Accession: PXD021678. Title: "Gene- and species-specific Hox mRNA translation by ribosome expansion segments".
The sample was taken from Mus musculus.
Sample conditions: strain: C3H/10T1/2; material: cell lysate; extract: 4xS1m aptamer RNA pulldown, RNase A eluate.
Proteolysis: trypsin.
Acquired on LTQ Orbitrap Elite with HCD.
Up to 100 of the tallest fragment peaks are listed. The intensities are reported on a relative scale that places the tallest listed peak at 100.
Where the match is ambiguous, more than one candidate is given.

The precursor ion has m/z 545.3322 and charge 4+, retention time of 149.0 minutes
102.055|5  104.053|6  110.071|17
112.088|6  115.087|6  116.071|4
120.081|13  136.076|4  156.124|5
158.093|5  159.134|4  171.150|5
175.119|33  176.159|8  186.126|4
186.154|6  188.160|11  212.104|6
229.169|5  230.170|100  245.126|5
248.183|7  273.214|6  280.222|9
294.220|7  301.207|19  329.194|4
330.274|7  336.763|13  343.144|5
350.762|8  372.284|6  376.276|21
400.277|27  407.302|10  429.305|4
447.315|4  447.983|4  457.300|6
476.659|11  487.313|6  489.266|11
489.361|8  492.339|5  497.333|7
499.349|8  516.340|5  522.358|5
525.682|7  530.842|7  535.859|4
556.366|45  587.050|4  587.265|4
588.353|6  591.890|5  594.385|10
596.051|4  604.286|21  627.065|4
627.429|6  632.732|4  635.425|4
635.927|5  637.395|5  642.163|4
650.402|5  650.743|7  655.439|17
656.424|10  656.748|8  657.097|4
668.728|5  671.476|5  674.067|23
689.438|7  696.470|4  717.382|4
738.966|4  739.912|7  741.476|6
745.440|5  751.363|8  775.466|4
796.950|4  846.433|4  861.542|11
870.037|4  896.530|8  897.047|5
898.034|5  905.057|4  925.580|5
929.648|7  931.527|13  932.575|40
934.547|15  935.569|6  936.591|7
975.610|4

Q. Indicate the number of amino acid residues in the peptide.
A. 12 amino acid residues.

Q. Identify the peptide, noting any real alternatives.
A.
- (+229.16)-K(+229.16)LLQEK(+229.16)FPNMSR - secure

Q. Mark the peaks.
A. y1 (175.119); y5 (604.286); y6 (751.363); y10++ (739.912); b1++ (294.220); b2++ (350.762); b3++ (407.302); b5++ (535.859); b6+++ (476.659); b7+++ (525.682); b9+++ (596.051); b11+++ (668.728); y1-NH3 (158.093); y2-NH3 (245.126); y5-NH3 (587.265); immonium E (102.055); immonium M (104.053); immonium R-NH3 (112.088); immonium F (120.081); whole tag (230.170)

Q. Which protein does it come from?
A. Suppressor of SWI4 1 homolog (Ppan, Q91YU8), residues 212 to 223.

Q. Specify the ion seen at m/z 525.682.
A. At m/z 525.682 the ion is b7+++, which denotes the first 7 residues (KLLQEKF), charge 3+.

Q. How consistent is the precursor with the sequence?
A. The computed m/z is 545.3314; the error is therefore +1.5 ppm.

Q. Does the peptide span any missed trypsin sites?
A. 2; cleavage was missed after K1 and K6.